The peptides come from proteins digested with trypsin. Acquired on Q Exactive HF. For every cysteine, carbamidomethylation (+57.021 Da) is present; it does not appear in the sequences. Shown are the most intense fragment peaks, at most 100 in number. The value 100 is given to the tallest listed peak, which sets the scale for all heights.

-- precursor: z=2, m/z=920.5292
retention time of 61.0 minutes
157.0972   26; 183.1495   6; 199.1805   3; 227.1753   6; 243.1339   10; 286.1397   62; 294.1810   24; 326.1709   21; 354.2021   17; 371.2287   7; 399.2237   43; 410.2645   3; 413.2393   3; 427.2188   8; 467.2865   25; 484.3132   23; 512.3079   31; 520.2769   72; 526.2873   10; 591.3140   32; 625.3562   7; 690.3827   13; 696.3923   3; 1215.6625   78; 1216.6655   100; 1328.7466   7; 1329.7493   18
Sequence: GVELLLPVDTVIAPEFK, probability 0.98
Calculated monoisotopic mass: 1839.0394 Da | Error: +2.4 ppm | Matched intensity: 81% | Bond coverage: 8 of 16 | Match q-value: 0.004 | Cleavage: one end was not made by the enzyme
Peaks accounted for: b2 (157.10), internal-LL-28 (199.18), internal-LL (227.18), internal-EL (243.13), b3 (286.14), y2 (294.18), a4 (371.23), b4 (399.22), a5 (484.31), b5 (512.31), y4 (520.28), y5 (591.31), internal-PVDTVI (625.36), y11 (1215.66), y11+i (1216.67), y12 (1328.75)